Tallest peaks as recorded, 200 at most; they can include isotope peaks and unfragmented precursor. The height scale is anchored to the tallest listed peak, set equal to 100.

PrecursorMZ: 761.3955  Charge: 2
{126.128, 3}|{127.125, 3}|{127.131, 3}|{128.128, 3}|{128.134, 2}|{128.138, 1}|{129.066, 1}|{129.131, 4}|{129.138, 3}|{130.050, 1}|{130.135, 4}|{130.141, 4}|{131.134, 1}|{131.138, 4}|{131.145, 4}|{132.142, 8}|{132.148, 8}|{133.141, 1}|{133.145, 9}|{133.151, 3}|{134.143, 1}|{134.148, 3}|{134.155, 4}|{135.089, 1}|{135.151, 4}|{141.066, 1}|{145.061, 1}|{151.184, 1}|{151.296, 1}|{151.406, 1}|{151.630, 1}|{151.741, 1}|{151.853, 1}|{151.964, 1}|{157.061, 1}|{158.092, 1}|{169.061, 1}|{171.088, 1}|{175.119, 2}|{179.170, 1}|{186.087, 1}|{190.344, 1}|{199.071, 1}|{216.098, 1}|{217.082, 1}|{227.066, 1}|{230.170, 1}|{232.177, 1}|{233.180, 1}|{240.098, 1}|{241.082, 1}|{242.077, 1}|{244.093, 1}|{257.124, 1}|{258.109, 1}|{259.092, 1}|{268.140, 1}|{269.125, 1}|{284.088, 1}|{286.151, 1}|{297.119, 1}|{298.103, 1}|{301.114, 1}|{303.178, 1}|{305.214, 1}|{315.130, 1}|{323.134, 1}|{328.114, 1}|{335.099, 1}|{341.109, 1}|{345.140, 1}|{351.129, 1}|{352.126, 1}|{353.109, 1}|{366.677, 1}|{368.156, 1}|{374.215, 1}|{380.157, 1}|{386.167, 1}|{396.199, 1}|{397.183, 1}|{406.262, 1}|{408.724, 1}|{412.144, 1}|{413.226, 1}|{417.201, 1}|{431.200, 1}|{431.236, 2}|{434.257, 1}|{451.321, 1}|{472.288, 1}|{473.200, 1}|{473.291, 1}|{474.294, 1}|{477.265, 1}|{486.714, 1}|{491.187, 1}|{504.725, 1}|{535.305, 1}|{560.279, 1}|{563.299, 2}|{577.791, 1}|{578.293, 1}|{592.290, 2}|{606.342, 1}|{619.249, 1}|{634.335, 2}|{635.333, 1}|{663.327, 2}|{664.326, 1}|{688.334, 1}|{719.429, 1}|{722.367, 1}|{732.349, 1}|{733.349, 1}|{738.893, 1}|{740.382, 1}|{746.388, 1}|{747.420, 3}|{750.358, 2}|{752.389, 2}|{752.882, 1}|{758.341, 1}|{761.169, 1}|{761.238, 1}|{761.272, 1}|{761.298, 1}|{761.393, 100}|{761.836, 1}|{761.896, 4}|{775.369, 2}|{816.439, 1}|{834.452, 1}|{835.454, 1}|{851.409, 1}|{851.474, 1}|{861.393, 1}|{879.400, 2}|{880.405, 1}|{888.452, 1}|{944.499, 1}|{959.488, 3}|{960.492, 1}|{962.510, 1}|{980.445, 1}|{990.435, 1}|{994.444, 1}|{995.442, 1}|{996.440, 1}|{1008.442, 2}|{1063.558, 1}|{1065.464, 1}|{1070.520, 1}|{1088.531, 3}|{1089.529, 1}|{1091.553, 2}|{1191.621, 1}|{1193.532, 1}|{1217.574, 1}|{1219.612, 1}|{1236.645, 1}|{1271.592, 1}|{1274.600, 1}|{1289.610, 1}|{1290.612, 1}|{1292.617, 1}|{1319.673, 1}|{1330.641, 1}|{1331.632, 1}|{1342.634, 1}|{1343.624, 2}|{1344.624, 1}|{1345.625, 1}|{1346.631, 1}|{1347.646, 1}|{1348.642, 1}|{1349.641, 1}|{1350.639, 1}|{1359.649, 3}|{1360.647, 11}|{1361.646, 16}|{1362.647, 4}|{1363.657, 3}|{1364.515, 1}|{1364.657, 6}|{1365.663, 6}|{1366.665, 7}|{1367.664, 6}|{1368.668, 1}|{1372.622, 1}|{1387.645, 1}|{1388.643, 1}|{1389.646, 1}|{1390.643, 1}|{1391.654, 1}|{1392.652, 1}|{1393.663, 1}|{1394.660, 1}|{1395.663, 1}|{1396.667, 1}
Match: [TMTpro]-EEALSQEQQR [0.99]
PTMs: a TMTpro tag on the N-terminus | Calculated monoisotopic mass: 1520.7755 Da | Explained intensity: 64% | Bonds covered: 9 of 9 | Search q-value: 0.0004 | Source protein: Huntingtin-interacting protein 1-related protein (Hip1r, Q9JKY5) | Residues: 581-590 | Species: Mus musculus | Residues whose order the peaks leave open: none
Peaks accounted for:
175.119 → y(1)
303.178 → y(2)
431.236 → y(3)
560.279 → y(4)
688.334 → y(5)
775.369 → y(6)
888.452 → y(7)
959.488 → y(8)
1088.531 → y(9)
434.257 → b(1)
563.299 → b(2)
634.335 → b(3)
747.420 → b(4)
834.452 → b(5)
962.510 → b(6)
1091.553 → b(7)
1219.612 → b(8)
158.092 → y(1)-NH3
286.151 → y(2)-NH3
413.226 → y(3)-H2O
758.341 → y(6)-NH3
1070.520 → y(9)-H2O
816.439 → b(5)-H2O
944.499 → b(6)-H2O
1330.641 → b(9)-NH3
406.262 → a(1)
535.305 → a(2)
606.342 → a(3)
719.429 → a(4)
1063.558 → a(7)
1191.621 → a(8)
752.389 → precursor-H2O²⁺
752.882 → precursor-NH3²⁺
761.393 → precursor²⁺
345.140 → SQE internal
368.156 → QEQ-H2O internal
386.167 → QEQ internal
473.200 → SQEQ internal
305.214 → cleaved tag
126.128 → reporter
127.125 → reporter
127.131 → reporter
128.128 → reporter
128.134 → reporter
128.138 → reporter
129.131 → reporter
129.138 → reporter
130.135 → reporter
130.141 → reporter
131.134 → reporter
131.138 → reporter
131.145 → reporter
132.142 → reporter
132.148 → reporter
133.141 → reporter
133.145 → reporter
133.151 → reporter
134.143 → reporter
134.148 → reporter
134.155 → reporter
135.151 → reporter
635.333 → b(3)+i
761.896 → precursor²⁺+i
835.454 → b(5)+i
960.492 → y(8)+i
1089.529 → y(9)+i

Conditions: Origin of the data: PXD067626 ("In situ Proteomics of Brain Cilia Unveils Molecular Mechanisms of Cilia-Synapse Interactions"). Origin (species): Mus musculus. Conditions of this sample: extract: streptavidin-enriched biotinylated proteins; fraction: fraction 1. Protein digestion was performed with trypsin. Fragmentation was done with HCD.